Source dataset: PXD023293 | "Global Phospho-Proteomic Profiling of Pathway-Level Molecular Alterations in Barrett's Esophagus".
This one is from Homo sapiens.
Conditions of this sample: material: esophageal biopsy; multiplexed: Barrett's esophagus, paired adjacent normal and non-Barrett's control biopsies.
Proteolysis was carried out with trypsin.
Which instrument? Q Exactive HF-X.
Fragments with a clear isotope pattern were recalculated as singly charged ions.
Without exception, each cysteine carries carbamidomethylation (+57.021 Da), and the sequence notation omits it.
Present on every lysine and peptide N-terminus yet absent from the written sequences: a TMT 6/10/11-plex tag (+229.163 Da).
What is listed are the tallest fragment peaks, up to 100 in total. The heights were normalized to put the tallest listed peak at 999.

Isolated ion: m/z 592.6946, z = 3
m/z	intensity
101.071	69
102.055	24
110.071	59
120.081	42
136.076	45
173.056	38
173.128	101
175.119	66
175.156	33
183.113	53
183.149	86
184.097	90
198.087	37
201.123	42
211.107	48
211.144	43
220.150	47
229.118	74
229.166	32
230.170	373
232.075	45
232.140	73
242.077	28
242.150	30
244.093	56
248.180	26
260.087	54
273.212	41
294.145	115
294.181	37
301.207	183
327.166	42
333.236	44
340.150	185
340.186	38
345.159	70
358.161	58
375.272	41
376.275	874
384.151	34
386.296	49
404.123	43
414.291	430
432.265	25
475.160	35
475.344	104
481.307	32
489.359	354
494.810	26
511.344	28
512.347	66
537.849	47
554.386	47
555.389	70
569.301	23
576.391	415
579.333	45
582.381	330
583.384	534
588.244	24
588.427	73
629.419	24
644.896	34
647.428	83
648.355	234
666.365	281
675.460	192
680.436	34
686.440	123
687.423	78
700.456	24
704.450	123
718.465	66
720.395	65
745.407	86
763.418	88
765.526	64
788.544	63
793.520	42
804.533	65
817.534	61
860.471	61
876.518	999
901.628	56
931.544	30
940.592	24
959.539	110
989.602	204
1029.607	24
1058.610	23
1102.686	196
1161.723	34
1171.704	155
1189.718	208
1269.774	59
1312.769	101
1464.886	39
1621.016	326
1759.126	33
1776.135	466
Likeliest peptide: TTFSPPVVAATVK
ID confidence: 99%
Next best: nothing close
Modified residues: only the fixed ones
Formula: C77[13C]8H140N16[15N]2O22
Calculated mass: 1775.0599 Da
Explained intensity: 28%
Bonds covered: 11 of 12
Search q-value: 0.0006
Protein match: Rap1 GTPase-activating protein 2 (RAP1GAP2, Q684P5)
Taxon: Homo sapiens
Neutral mass: 1775.062 Da
Stretches of unproven order: T1-T2
Annotated peaks: [(120.081, "F immonium"), (230.170, "tag ion"), (242.150, "int. VAA"), (294.181, "int. PPV"), (376.275, "y1"), (432.265, "b2"), (475.344, "y2"), (576.391, "y3"), (579.333, "b3"), (629.419, "y4-H2O"), (647.428, "y4"), (648.355, "b4-H2O"), (666.365, "b4"), (700.456, "y5-H2O"), (718.465, "y5"), (745.407, "b5-H2O"), (763.418, "b5"), (817.534, "y6"), (860.471, "b6"), (931.544, "a7"), (959.539, "b7"), (1058.610, "b8")]